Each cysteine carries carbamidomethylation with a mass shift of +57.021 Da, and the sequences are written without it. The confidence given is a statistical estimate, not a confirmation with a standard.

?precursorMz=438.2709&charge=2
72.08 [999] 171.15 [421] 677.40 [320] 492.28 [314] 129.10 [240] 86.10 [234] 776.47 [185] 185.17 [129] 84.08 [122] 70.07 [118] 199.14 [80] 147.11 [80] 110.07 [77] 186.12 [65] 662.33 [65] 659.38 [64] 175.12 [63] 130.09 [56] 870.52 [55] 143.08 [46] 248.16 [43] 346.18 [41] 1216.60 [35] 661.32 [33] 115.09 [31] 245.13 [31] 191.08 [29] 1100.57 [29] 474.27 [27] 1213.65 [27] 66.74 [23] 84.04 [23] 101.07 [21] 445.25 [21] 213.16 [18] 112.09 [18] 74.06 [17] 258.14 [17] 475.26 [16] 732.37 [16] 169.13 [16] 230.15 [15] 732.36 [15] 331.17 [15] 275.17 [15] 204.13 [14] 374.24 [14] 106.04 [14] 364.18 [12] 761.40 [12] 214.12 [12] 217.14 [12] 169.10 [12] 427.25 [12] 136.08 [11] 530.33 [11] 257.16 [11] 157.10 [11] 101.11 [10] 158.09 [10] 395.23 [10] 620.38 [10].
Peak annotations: y1 +K 147.11, y2 +T 248.16, y3 +F 395.23, y4 +P 492.28, y5 +K 620.38, y6 +G 677.40, y7 +V 776.47, b2 +VV 199.14, y1-H2O 129.10, y1-NH3 130.09, y2-H2O 230.15, y4-H2O 474.27, a2 171.15, internal-VG 157.10, internal-GK 186.12, internal-PF-CO 217.14, internal-PF 245.13, internal-PFT 346.18, immonium P 70.07, immonium V 72.08, immonium T 74.06, immonium K-NH3 84.08, immonium K 101.11
Leading candidate: VVGKPFTK, probability 99%
Modified residues: none; Molecular formula: C42H70N10O10; Calculated monoisotopic mass: 874.5276 Da; Error: -0.4 ppm; Backbone bonds with an ion: 7 of 7; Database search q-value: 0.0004; Organism: Streptomyces rimosus; Neutral mass: 874.527 Da; Order not shown by the fragments: none

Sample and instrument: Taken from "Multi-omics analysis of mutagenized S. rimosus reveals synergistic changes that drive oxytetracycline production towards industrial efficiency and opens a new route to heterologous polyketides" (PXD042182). The sample originates from Streptomyces rimosus subsp. rimosus. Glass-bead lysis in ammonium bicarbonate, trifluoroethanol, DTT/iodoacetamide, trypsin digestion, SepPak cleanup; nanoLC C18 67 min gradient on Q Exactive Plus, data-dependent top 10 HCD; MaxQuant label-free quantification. The sample: material: cells. The digesting enzyme was trypsin. The software merged each recognised isotope cluster into one peak at charge 1.